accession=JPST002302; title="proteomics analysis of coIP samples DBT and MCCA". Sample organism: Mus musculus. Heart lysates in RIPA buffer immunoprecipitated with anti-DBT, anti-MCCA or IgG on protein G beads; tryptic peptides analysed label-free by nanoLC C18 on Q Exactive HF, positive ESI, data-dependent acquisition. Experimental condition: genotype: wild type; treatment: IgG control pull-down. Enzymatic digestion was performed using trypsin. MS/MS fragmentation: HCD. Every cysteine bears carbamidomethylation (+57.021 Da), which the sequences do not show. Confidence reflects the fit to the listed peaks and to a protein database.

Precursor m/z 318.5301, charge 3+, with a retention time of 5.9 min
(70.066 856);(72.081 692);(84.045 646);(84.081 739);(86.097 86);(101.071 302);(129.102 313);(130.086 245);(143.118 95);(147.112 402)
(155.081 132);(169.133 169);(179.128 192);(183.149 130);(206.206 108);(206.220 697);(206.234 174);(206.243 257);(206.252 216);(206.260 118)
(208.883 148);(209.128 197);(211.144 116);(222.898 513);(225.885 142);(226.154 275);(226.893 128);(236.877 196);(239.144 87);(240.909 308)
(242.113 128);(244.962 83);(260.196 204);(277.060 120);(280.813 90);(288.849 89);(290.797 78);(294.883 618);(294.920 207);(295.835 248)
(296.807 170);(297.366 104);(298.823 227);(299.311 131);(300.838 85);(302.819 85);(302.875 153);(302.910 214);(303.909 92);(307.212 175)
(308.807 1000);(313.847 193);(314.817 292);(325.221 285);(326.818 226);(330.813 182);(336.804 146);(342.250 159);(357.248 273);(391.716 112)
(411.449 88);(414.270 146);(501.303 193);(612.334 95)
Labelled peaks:
147.112,y1
260.196,y2
357.248,y3
179.128,y3++
414.270,y4
501.303,y5
226.154,b2
325.221,b3
129.102,y1-H2O
130.086,y1-NH3
612.334,y6-NH3
209.128,b2-NH3
307.212,b3-H2O
242.113,SGP internal
70.066,immonium P
72.081,immonium V
84.045,immonium Q-NH3
84.081,immonium K-NH3
86.097,immonium L/I
101.071,immonium Q
Interpretation: KPVQSGPLK - 0.99
PTMs: none
Theoretical neutral mass: 952.5706 Da
Neutral mass: 952.568 Da